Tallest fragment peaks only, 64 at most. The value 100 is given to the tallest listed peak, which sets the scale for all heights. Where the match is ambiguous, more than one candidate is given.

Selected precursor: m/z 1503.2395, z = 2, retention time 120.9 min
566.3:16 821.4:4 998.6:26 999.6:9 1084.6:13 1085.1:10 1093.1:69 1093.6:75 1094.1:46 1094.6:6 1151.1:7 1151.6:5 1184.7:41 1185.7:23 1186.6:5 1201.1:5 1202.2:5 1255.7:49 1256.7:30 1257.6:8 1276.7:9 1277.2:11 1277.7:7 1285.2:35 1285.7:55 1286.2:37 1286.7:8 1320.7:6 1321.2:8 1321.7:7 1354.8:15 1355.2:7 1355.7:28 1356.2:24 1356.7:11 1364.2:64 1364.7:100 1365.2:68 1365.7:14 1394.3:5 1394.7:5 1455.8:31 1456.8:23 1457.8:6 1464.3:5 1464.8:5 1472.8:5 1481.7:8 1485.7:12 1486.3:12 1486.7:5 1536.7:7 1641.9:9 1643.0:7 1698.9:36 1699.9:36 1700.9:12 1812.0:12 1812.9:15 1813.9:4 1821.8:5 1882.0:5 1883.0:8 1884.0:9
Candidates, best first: {"YDSAPATDGSGTALGWTVAWK[+304.2054]NNYR": 0.99}
Calculated mass: 3004.4622 Da
Matched intensity: 56%
Cleavages seen: 16 of 24
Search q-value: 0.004
From protein: Streptavidin (P22629)
Location: 84-108
Precursor neutral mass: 3004.464 Da
Order not fixed by the main ion series: Y1-D2, P5-A6, G9-T12, N22-R25
Fragment assignments:
566.3: y4
821.4: b8
998.6: y5
999.6: y5 iso1
1093.6: y17^2
1151.1: y18^2
1184.7: y6
1185.7: y6 iso1
1201.1: y19^2
1255.7: y7
1256.7: y7 iso1
1285.2: y21^2
1321.2: y22^2
1354.8: y8
1355.2: y23-H2O^2
1364.2: y23^2
1364.7: b15
1455.8: y9
1456.8: y9 iso1
1641.9: y10
1643.0: y10 iso1
1698.9: y11
1699.9: y11 iso1
1812.0: y12
1812.9: y12 iso1
1821.8: b19
1883.0: y13
1884.0: y13 iso1

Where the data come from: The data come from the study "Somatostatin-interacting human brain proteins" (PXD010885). Origin (species): Homo sapiens. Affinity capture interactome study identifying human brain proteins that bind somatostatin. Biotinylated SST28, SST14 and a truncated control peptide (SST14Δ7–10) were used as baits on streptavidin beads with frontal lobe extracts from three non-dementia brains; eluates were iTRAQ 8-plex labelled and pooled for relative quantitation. Sample conditions: material: brain frontal lobe extract; clinical group: non-dementia postmortem; extract: streptavidin affinity capture eluate with biotinylated somatostatin peptide baits; mixed baits: SST28, SST14, SST14Δ7–10 control. Protein digestion was performed with trypsin. The instrument in this experiment was Orbitrap Fusion ETD; ions were fragmented by CID. Low-resolution MS/MS; allow 0.5 m/z on fragment masses.